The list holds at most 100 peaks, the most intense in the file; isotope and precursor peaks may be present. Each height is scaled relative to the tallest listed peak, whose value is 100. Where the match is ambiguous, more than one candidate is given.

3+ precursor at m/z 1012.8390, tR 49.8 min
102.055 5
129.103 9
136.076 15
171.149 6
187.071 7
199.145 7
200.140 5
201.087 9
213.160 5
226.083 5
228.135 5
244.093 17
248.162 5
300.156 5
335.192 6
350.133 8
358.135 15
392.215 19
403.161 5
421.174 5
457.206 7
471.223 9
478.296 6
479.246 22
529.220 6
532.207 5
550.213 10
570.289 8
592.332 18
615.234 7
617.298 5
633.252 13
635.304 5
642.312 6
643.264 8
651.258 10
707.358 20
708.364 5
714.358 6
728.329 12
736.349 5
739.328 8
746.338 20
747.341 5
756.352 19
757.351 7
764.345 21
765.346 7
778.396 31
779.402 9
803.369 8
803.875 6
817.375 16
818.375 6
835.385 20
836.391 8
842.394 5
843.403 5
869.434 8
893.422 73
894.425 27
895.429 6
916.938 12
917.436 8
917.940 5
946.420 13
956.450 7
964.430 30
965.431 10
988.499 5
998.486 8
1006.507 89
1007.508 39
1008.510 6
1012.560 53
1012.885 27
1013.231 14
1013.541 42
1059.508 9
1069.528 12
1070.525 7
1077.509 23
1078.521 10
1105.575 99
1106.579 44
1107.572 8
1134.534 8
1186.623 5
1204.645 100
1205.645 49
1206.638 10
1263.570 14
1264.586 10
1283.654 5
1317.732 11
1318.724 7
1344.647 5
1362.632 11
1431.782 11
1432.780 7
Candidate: EAYGETLAELGEVNENIVVLDADLSGSTK - 50%; EAYGETLAEIGEVNENIVVLDADLSGSTK - 50%
These differ only by I and L, which have the same mass.
Neutral mass: 3035.495 Da
Peak identities (first sequence):
102.055: a_1+
129.103: y_1-H2O+
136.076: imm Y
171.149: VV-CO internal
187.071: GE internal
199.145: VV internal
200.140: NI-CO internal
201.087: b_2+
213.160: IV internal
226.083: NE-H2O internal
228.135: NI internal
244.093: NE internal
248.162: y_2+
300.156: ELG internal
335.192: y_3+
350.133: YGE internal
358.135: NEN internal
392.215: y_4+
403.161: b_4-H2O+
421.174: b_4+
457.206: VNEN internal
471.223: NENI internal
479.246: y_5+
532.207: b_5-H2O+
550.213: b_5+
592.332: y_6+
633.252: b_6-H2O+
651.258: b_6+
707.358: y_7+
708.364: y_7+ 13C
736.349: a_7+
746.338: b_7-H2O+
747.341: b_7-H2O+ 13C
764.345: b_7+
765.346: b_7+ 13C
778.396: y_8+
779.402: y_8+ 13C
817.375: b_8-H2O+
818.375: b_8-H2O+ 13C
835.385: b_8+
836.391: b_8+ 13C
893.422: y_9+
894.425: y_9+ 13C
895.429: y_9+ 13C2
946.420: b_9-H2O+
964.430: b_9+
965.431: b_9+ 13C
988.499: y_10-H2O+
1006.507: y_10+
1007.508: y_10+ 13C
1008.510: y_10+ 13C2
1059.508: b_10-H2O+
1077.509: b_10+
1078.521: b_10+ 13C
1105.575: y_11+
1106.579: y_11+ 13C
1107.572: y_11+ 13C2
1134.534: b_11+
1186.623: y_12-H2O+
1204.645: y_12+
1205.645: y_12+ 13C
1206.638: y_12+ 13C2
1263.570: b_12+
1317.732: y_13+
1318.724: y_13+ 13C
1344.647: b_13-H2O+
1362.632: b_13+
1431.782: y_14+
1432.780: y_14+ 13C

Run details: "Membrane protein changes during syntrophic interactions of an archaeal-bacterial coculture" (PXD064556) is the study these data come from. Organisms in this study: Nitratidesulfovibrio vulgaris str. Hildenborough and Methanococcus maripaludis S2. Recorded for this sample: treatment: monoculture; material: whole cells; medium: CCMA medium, anaerobic, 37 °C; time: stationary phase. Proteins were subjected to digestion with trypsin. Spectra from Orbitrap Exploris 480, fragmentation method HCD.